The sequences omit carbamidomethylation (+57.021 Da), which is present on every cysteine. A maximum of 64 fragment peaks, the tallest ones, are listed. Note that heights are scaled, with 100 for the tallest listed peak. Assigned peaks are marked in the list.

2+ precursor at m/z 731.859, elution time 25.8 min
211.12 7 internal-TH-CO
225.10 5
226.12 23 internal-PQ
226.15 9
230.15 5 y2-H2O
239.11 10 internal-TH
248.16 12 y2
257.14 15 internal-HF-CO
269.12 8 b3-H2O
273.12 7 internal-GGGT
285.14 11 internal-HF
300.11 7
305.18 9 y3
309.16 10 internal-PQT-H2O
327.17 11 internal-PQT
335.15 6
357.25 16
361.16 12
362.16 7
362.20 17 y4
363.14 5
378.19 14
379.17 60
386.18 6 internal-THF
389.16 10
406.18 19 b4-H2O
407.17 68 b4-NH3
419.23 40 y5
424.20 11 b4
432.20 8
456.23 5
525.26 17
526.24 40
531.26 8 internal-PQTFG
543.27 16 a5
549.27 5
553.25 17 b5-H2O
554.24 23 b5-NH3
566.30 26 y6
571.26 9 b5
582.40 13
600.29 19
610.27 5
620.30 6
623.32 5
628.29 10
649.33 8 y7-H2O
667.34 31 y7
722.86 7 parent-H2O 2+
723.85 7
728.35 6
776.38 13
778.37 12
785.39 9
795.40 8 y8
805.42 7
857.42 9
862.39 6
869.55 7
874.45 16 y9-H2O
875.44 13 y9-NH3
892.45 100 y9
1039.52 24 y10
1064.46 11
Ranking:
* QGTHFPQTFGGGTK, probability 99%
Modified residues: none; Molecular formula: C65H95N19O20; Cleavages seen: 9 of 13; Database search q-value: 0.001; Neutral mass: 1461.703 Da; Peptide ends: one end was not made by the enzyme

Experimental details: enzyme=trypsin. Instrument and fragmentation method: Q Exactive, HCD.